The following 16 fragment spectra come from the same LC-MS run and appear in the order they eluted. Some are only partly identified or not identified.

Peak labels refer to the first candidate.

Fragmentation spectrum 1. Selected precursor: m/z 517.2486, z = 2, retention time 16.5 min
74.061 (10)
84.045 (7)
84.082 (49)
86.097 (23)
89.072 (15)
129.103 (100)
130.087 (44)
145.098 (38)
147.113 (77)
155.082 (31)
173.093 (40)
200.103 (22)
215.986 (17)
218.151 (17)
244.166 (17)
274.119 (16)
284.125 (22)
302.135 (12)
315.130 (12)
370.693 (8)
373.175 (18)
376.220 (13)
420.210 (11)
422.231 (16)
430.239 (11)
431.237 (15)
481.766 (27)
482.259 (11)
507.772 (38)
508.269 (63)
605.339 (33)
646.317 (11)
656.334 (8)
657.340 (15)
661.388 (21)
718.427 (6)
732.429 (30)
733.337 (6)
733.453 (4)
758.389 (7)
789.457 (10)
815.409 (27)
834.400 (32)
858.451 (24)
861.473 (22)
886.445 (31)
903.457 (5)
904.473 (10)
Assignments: y8+ (834.400); b2+ (200.103); b3-NH3+ (284.125); y4+ (430.239); y6+ (646.317); imm. T (74.061); imm. Q-NH3 (84.045); y7+ (733.337)
Putative peptide: AQTSTDSAPR (highly likely)
Probable second peptide in the scan: ATEAIKESGK, charge 2, m/z 517.28; its peaks: y1+ (147.113); b2+ (173.093); b3+ (302.135); b4+ (373.175); y4+ (420.210); y6+ (661.388); y7+ (732.429); y8+ (861.473)

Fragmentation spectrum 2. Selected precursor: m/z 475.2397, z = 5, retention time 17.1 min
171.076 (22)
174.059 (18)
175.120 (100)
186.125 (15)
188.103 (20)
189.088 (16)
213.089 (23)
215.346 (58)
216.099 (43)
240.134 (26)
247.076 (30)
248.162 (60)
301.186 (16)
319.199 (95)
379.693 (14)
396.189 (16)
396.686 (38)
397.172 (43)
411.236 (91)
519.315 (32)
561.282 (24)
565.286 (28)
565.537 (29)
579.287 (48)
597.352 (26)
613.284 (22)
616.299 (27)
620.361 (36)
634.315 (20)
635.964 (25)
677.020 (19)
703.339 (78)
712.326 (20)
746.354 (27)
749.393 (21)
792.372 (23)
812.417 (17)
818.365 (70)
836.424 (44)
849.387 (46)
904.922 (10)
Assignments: y3+ (319.199); int QGKP (411.236); y2+ (248.162); y11++ (579.287); y8+ (836.424); b2+ (216.099); y6+ (620.361); y5+ (519.315); y7+ (749.393); a2+ (188.103); y3-H2O+ (301.186)
Putative peptide: NTEKDKGEQGKPSHSETSLATK (highly likely)

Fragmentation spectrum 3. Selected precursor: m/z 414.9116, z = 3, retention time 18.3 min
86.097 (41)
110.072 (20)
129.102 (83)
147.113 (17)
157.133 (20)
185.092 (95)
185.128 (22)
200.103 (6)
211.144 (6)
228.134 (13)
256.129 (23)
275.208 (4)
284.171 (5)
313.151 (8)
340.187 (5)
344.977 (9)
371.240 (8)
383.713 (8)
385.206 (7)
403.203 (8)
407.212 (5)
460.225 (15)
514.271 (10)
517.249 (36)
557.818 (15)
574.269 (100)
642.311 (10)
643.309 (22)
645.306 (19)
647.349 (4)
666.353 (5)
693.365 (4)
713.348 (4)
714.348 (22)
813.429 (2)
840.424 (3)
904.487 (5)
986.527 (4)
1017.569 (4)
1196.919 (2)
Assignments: y1-H2O+ (129.102); imm. L/I (86.097); y1+ (147.113); y9++ (557.818); y7+ (904.487); y2+ (275.208); y8+ (1017.569); y5+ (647.349)
Putative peptide: KPLEKEGWKK (highly likely)

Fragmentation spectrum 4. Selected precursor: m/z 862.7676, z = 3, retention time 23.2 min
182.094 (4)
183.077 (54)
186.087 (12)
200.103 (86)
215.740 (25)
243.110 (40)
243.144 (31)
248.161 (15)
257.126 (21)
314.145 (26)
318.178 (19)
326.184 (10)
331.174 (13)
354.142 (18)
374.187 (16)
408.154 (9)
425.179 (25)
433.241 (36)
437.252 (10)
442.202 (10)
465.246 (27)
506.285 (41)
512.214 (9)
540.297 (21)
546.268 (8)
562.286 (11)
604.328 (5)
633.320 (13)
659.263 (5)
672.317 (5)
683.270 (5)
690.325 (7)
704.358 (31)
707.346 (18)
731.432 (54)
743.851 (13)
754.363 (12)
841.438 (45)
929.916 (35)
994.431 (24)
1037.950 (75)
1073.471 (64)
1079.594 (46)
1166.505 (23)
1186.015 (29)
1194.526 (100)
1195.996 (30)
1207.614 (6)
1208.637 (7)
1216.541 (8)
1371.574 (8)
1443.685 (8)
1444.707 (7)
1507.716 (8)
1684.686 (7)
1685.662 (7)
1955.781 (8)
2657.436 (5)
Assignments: y6+ (731.432); y10+ (1079.594); prec-CH4SO+++ (841.438); y4+ (506.285); b3+ (243.144); y10++ (540.297); b4+ (374.187); b18++ (754.363); b18+ (1507.716); y12++ (604.328)
Putative peptide: GGKMPGGPKPGGGPGM[Oxidation]GAPGGHPKPPHR (about even)

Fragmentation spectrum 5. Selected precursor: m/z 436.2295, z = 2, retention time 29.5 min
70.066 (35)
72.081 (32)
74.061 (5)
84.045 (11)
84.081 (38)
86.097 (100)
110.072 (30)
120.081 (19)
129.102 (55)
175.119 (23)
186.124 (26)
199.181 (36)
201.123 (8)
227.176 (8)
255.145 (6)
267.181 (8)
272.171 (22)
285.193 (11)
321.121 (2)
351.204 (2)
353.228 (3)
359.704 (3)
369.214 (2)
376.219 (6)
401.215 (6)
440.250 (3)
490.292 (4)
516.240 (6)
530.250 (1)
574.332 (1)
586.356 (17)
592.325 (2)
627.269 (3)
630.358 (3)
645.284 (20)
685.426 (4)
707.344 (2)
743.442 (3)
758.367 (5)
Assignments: imm. L/I (86.097); a2+ (199.181); imm. P (70.066); y1+ (175.119); y2+ (272.171); y5+ (645.284); imm. E-H2O (84.045); b2+ (227.176); y3+ (401.215); y2-NH3+ (255.145); y4+ (516.240); y6+ (758.367); y5-H2O+ (627.269)
Putative peptide: LLEDEPR (almost certain)

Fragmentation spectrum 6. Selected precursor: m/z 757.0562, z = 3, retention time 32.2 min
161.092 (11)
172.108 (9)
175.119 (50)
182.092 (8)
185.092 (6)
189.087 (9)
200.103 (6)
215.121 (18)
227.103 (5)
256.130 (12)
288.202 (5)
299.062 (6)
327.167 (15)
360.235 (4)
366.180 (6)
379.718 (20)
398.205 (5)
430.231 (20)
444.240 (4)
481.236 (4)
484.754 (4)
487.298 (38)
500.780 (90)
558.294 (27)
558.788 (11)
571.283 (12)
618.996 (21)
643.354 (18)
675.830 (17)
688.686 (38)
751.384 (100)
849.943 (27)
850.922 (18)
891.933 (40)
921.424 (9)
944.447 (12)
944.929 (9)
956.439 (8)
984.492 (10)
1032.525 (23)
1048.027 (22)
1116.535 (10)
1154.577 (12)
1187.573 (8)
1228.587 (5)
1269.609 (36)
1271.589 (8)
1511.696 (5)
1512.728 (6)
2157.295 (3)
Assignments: prec-NH3+++ (751.384); y8++ (500.780); y1+ (175.119); b15++ (891.933); y4+ (487.298); b11+ (1269.609); y9++ (558.294); y14++ (849.943); y17-NH3++ (1032.525); b18++ (1048.027); y6++ (379.718); b10+ (1154.577); b5+ (571.283); a2+ (161.092); int AQ-CO (172.108); b2+ (189.087); int AQ (200.103); int PE (227.103); y7++ (444.240)
Putative peptide: STPERPTKQEDLERDLAQR (highly likely)

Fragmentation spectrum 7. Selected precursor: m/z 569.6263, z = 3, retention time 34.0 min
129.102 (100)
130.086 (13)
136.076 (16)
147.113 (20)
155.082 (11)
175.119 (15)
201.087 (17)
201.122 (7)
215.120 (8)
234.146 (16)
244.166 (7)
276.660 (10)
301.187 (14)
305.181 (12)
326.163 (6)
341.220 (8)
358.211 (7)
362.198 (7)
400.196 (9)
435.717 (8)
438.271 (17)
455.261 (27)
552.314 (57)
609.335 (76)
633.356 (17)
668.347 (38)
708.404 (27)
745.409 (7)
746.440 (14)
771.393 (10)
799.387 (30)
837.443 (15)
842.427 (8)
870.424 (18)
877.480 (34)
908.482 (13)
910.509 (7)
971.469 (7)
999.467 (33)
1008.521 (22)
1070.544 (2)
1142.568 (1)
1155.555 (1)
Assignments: y1-H2O+ (129.102); y7+ (609.335); y6+ (552.314); b7+ (668.347); b10+ (999.467); b8+ (799.387); y8+ (708.404); y5+ (455.261); y1+ (147.113); b9+ (870.424); int AE (201.087); y9+ (837.443); y3+ (301.187); y1-NH3+ (130.086); y10+ (908.482); int GP (155.082); a8+ (771.393); y6++ (276.660); b8++ (400.196); b9++ (435.717); a9+ (842.427); a10+ (971.469); y4+ (358.211); b7-NH3++ (326.163); b12+ (1155.555)
Putative peptide: TRGPQAGMAEVGPPGPGK (almost certain)

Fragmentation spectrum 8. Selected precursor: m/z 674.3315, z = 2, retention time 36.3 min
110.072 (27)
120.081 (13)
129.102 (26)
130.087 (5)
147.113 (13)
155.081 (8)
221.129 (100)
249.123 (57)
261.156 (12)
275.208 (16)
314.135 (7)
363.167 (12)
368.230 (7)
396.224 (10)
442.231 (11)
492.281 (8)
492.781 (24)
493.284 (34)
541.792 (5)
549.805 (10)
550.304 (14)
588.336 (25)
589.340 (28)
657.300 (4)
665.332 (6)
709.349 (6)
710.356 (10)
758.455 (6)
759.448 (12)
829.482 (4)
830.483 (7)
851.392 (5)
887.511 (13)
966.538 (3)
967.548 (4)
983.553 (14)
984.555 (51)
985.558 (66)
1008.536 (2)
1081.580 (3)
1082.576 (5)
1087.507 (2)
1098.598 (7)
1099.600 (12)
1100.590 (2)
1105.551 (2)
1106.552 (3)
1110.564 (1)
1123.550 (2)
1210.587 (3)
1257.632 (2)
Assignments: imm. H (110.072); y1-H2O+ (129.102); y1+ (147.113); imm. F (120.081); y2+ (261.156); prec-H2O++ (665.332); y1-NH3+ (130.087); b6+ (657.300); y11+ (1210.587); y9+ (1008.536); y10-H2O+ (1105.551); b10+ (1087.507)
Putative peptide: HSDGFLTETVNK (highly likely)

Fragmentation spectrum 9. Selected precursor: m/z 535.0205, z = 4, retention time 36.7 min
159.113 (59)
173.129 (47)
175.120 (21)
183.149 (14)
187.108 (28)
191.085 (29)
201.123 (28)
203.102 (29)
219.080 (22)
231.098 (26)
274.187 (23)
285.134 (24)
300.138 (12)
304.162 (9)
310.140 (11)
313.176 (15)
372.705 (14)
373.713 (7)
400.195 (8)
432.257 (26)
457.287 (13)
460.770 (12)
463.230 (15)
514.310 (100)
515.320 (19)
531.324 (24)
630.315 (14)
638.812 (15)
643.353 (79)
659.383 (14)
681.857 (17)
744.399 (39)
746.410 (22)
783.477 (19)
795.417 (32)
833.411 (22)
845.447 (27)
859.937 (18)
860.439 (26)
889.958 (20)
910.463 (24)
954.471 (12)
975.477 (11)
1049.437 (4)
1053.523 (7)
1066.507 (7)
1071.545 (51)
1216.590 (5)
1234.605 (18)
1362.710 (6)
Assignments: y5+ (514.310); y6+ (643.353); int SV-CO (159.113); y10+ (1071.545); int VT-CO (173.129); y7+ (744.399); y15++ (795.417); a2+ (191.085); int TT (203.102); int VT (201.123); int SV (187.108); y8+ (845.447); y16++ isotope (860.439); int TE (231.098); y17++ (910.463); b2+ (219.080); y11+ (1234.605); y16++ (859.937); y12++ (681.857); y6-H2O++ (313.176); y7++ (372.705); y4+ (457.287); b3-H2O+ (300.138); int EGGR (400.195); y10-H2O+ (1053.523); y12+ (1362.710); y11-H2O+ (1216.590)
Putative peptide: MSVTEGGIKYPETTEGGRPK (almost certain)

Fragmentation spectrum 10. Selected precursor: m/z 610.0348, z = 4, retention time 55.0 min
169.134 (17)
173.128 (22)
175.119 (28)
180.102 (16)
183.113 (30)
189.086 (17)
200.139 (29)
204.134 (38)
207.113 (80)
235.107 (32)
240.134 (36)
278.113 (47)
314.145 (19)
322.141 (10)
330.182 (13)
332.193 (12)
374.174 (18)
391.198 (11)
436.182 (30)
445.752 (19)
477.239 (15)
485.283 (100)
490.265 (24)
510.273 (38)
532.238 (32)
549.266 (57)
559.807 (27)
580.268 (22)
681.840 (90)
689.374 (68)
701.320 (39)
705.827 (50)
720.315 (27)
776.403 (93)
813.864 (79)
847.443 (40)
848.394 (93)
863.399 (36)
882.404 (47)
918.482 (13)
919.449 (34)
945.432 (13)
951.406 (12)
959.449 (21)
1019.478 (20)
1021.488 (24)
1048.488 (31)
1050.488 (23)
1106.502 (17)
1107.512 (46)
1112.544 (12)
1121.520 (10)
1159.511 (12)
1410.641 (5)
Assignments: y15++ (813.864); b5+ (549.266); y13++ (705.827); y2+ (204.134); y16++ (863.399); y9+ (919.449); b5-NH3+ (532.238); y10+ (1048.488); b4+ (436.182); y7+ (720.315); y5+ (490.265); y11-NH3++ (580.268); y3+ (332.193); y11-NH3+ (1159.511); int YNI (391.198); b3+ (322.141); y13+ (1410.641)
Putative peptide: SAYNIYVSESFQEAKDDSAQGK (almost certain)

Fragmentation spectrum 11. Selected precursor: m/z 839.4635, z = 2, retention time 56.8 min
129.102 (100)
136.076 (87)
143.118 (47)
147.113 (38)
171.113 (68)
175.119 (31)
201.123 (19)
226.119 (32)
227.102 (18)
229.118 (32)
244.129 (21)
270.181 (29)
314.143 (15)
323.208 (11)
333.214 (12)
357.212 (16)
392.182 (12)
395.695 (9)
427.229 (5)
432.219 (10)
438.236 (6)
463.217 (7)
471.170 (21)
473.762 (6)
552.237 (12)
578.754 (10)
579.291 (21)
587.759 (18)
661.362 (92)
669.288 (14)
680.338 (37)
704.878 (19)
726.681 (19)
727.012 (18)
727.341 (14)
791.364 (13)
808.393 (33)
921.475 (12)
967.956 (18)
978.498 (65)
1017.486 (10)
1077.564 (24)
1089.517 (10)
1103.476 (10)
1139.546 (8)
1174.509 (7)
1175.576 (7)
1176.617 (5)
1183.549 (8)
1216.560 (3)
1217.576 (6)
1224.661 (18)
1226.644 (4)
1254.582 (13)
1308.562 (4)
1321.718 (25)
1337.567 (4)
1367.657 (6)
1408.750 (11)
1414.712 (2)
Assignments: y1-H2O+ (129.102); y12++ (661.362); b2+ (171.113); a2+ (143.118); y1+ (147.113); b3+ (270.181); y12+ (1321.718); y13++ (704.878); y11+ (1224.661); b4+ (357.212); y3+ (333.214); int PPK (323.208); y13+ (1408.750)
Putative peptide: AVVSPPKFVFGSESVK (highly likely)

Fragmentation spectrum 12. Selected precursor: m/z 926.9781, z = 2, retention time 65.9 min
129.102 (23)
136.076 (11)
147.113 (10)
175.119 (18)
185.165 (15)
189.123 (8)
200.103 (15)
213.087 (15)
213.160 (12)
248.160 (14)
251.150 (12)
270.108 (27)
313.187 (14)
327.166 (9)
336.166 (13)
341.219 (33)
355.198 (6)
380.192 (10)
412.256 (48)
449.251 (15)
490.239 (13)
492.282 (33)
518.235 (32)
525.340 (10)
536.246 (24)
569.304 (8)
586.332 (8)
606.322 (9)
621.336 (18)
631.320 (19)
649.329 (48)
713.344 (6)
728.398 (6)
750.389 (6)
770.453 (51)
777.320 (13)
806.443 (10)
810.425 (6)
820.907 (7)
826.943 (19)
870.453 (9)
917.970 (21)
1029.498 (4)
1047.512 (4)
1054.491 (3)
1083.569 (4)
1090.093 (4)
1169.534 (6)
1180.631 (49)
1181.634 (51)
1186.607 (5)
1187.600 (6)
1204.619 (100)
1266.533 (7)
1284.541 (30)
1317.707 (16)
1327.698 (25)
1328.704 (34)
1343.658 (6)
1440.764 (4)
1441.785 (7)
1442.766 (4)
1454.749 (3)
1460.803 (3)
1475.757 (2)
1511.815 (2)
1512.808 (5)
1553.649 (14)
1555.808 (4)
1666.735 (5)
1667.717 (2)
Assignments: y11+ (1204.619); b6+ (649.329); y4+ (492.282); b5-H2O+ (518.235); b5+ (536.246); y1-H2O+ (129.102); prec-H2O++ (917.970); b6-H2O+ (631.320); y15++ (826.943); a6+ (621.336); y12+ (1317.707); int PTHL (449.251); y2+ (248.160); int PTH (336.166); y7+ (806.443); y1+ (147.113); y5+ (606.322); b13-H2O+ (1343.658); y11-NH3+ (1187.600); y11-H2O+ (1186.607); b10+ (1047.512); y14+ (1555.808); b10-H2O+ (1029.498); y13+ (1454.749)
Putative peptide: EAPTHLPSVDLSNPFTK (almost certain)
Probable second peptide in the scan: VLQQGHFEDDDPDGLLG, charge 2, m/z 927.93; its peaks: y2+ (189.123); b2+ (213.160); b3+ (341.219); b7+ (810.425); b9+ (1054.491); b11+ (1284.541); b14+ (1553.649); b15+ (1666.735)

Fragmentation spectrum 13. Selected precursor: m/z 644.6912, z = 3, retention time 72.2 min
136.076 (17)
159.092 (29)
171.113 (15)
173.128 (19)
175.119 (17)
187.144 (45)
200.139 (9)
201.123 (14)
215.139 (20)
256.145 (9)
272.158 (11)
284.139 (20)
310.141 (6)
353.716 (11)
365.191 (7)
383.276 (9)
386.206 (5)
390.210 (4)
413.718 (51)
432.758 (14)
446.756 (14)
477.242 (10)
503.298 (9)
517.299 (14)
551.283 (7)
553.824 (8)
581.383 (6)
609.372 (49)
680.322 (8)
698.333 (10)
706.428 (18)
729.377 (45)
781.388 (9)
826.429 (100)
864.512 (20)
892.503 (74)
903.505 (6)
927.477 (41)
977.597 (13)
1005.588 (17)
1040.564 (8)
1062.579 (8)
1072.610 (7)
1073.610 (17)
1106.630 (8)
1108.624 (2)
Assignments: y7+ (826.429); b7+ (892.503); y7++ (413.718); b5+ (609.372); y6+ (729.377); int IT-CO (187.144); y8+ (927.477); imm. W (159.092); int PW (284.139); int IT (215.139); a7+ (864.512); b6+ (706.428); b8+ (1005.588); y4+ (517.299); b7++ (446.756); a8+ (977.597); b6++ (353.716); b8++ (503.298); b3+ (383.276); int PW-CO (256.145); b9++ (553.824); int PPDLQE (680.322); b9+ (1106.630); y9+ (1040.564); y6++ (365.191); int PPDLQ (551.283); int PPD (310.141); y3-H2O+ (386.206)
Putative peptide: IRIPEPWITPPDLQEK (almost certain)

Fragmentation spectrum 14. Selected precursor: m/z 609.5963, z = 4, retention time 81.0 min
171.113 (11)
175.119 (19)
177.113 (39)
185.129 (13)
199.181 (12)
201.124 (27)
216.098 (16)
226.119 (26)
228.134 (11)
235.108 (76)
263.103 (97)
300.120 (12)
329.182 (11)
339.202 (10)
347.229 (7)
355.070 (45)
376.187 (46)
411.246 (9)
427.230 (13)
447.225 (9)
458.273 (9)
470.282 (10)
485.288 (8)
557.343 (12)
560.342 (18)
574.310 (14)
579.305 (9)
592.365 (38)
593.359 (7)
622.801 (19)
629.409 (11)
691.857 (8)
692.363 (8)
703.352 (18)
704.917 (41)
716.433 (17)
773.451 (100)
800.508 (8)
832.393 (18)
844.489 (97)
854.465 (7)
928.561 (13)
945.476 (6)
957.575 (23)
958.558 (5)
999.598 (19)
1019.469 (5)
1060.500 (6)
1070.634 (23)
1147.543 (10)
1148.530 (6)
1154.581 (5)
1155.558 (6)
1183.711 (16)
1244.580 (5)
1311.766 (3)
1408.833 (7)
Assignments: y13++ (704.917); y11++ (592.365); y10+ (1070.634); y1+ (175.119); y9+ (999.598); b2+ (216.098); y11+ (1183.711); y8+ (928.561); y5+ (629.409); b3+ (329.182); y13+++ (470.282); int PQL (339.202); y13+ (1408.833); y12+ (1311.766)
Putative peptide: NTLVTEAVQAPQLAAEAVNVIKR (almost certain)
Probable second peptide in the scan: DFLAGGVAAAISK, charge 2, m/z 610.34; its peaks: b2+ (263.103); y3+ (347.229); b3+ (376.187); b4+ (447.225); y6+ (560.342); y8+ (716.433); y9+ (773.451); y10+ (844.489); y11+ (957.575)

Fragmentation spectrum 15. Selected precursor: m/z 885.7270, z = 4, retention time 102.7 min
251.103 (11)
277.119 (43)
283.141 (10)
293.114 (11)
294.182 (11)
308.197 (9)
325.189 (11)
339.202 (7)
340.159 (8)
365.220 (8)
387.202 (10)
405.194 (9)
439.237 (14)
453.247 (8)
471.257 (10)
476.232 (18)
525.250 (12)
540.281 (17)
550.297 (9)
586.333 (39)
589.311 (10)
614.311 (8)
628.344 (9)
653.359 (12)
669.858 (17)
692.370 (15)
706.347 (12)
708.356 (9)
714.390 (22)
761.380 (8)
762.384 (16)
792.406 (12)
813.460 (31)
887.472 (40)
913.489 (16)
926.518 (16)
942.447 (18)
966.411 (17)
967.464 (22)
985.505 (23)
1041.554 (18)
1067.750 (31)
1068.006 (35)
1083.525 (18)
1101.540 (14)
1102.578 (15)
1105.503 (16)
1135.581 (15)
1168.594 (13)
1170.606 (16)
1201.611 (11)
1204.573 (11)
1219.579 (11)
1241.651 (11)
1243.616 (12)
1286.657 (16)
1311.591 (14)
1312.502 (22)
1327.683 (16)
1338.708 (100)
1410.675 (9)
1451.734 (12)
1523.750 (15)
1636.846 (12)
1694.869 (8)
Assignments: y12+ (1338.708); y9+ (1041.554); y4+ (540.281); y12++ (669.858); y10+ (1170.606); b15++ (762.384); b7-H2O+ (692.370); b15+ (1523.750); y3+ (439.237); b6+ (653.359); b16+ (1636.846); y11+ (1241.651); int GPQ (283.141); b14+ (1410.675); int GGPQ (340.159); int PQL (339.202)
Putative peptide: VLLDPDGREEATGGLLGGPQLLPAEGALFLTTYR (highly likely)

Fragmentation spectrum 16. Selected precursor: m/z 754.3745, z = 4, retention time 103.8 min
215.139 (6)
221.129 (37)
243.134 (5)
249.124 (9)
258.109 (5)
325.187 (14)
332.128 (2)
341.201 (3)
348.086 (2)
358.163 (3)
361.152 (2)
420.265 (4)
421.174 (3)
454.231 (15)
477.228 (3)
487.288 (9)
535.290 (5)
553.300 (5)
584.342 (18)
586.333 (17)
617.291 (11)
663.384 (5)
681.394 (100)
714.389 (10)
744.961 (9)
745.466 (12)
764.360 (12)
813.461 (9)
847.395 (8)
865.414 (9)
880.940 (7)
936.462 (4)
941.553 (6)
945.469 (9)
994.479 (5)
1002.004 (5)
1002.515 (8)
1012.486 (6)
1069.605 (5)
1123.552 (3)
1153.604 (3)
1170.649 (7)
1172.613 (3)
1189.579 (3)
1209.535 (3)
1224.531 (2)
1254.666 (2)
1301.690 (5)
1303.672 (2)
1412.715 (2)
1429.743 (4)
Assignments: y6+ (681.394); a2+ (221.129); y5+ (584.342); int PVQE (454.231); int PVQ (325.187); int PVQEYF (764.360); int PVQEY (617.291); b7+ (865.414); y16++ (945.469); y4+ (487.288); b2+ (249.124); b7-H2O+ (847.395); y10+ (1170.649); y15++ (880.940); int LE-CO (215.139); b8+ (1012.486); y8+ (941.553); int LE (243.134); y6-H2O+ (663.384); y17++ (1002.004); y11+ (1301.690); int QE (258.109); int PPPKD (535.290); b8-H2O+ (994.479); y9+ (1069.605); y16-H2O++ (936.462); y12+ (1429.743); int QEY (421.174); y6++ (341.201); int LED (358.163); int DCI (332.128); int EDC (348.086); int QMT (361.152); y12-NH3+ (1412.715)
Putative peptide: TFPVQEYFLEDCIQMTQFIPPPKDK (almost certain)

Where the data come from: Source organism: Mus musculus. Conditions of this sample: material: nuclear extract; extract: GFP-trap immunoprecipitate. Enzyme: trypsin. Mass spectrometer Q Exactive HF-X, fragmentation HCD.